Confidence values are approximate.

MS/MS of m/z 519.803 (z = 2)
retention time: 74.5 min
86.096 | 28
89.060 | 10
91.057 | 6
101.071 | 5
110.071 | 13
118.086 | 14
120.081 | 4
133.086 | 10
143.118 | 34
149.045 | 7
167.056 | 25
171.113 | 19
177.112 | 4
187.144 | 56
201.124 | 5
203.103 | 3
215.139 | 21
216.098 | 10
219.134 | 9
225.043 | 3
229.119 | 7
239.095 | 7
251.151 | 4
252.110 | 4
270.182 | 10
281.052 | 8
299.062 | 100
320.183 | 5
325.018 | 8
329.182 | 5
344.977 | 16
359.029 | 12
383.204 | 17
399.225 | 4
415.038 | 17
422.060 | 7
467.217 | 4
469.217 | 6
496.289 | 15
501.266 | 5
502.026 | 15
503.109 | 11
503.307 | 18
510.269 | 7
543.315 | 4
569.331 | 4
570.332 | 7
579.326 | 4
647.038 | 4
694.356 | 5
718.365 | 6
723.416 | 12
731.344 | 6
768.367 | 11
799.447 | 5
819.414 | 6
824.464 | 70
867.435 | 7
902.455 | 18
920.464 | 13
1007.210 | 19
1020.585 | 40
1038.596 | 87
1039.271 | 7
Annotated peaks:
| m/z | ion |
|---|---|
| 86.096 | imm. L/I |
| 110.071 | imm. H |
| 187.144 | a2 |
| 215.139 | b2 |
| 229.119 | y2-NH3 |
| 329.182 | int LTN |
| 383.204 | y3 |
| 496.289 | y4 |
| 543.315 | b5 |
| 723.416 | y6 |
| 824.464 | y7 |
| 1038.596 | parent |
Proposed peptide: TLTNIIHNL, probability 99%
PTMs: none | Chemical formula: C46H79N13O14 | Calculated monoisotopic mass: 1037.5869 Da | Matched intensity: 36% | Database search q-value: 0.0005 | Protein: ORM1-like protein 1 (ORMDL1, Q9P0S3) | Position in protein: 50-58 | Taxon: Homo sapiens | Precursor neutral mass: 1037.591 Da | Order not shown by the fragments: T1-L2, N4-I5, H7-L9
Apparently also in the isolation window: GIVEGLM(ox)TTV/2 at m/z 518.27, with y1 118.086, b2 171.113, y2 219.134, b3 270.182, y3 320.183, b4 399.225, y4 467.217, b6 569.331

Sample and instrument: Sampled organism(s): Homo sapiens. Conditions of this sample: run type: fraction series; strain: SK-N-MC expressing HLA-A*02:01; material: cells; health: Ewing sarcoma; treatment: untreated; extract: HLA class I peptides (bb7.2 immunoprecipitation); fraction: 9. Proteolytic digestion was not part of the sample preparation. Spectra were acquired on Orbitrap Fusion.